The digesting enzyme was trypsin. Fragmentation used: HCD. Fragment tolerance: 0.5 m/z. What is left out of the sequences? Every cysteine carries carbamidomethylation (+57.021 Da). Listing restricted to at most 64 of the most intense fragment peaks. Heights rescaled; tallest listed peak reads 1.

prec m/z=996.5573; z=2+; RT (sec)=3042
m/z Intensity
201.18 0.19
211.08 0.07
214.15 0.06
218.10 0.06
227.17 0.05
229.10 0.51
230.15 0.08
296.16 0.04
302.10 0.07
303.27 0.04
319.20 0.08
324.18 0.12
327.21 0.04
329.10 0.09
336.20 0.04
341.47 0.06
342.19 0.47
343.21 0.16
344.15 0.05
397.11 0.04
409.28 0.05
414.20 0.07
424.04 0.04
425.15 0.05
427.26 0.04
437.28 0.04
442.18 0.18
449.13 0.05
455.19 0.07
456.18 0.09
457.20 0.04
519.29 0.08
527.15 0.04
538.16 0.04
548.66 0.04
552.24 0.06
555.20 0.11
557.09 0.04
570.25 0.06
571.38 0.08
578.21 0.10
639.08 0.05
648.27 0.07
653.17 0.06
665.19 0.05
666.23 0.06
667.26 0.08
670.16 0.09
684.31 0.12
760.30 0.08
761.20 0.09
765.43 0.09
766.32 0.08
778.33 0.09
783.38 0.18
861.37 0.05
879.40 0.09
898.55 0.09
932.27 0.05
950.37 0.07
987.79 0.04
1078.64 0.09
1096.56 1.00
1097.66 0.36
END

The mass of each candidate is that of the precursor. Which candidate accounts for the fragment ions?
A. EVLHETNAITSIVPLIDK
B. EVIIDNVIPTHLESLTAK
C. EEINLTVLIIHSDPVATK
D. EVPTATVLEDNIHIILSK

Option B. Matched b and y ions per candidate: 5 for A, 15 for B, 2 for C and 6 for D.

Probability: 99%
Fragment annotation:
  201.18 a2 or y2-NH3
  211.08 b2-H2O
  218.10 y2
  229.10 b2
  302.10 y3-NH3
  319.20 y3
  324.18 b3-H2O
  342.19 b3
  414.20 y4-H2O
  427.26 a4
  437.28 b4-H2O
  455.19 b4
  519.29 y5
  552.24 b5-H2O
  570.25 b5
  648.27 y6
  666.23 b6-H2O
  667.26 b6-NH3
  684.31 b6
  765.43 b7-H2O
  783.38 b7
  879.40 b8-NH3
  898.55 y8
  1078.64 y10-H2O
  1096.56 y10
  1097.66 y10 M+1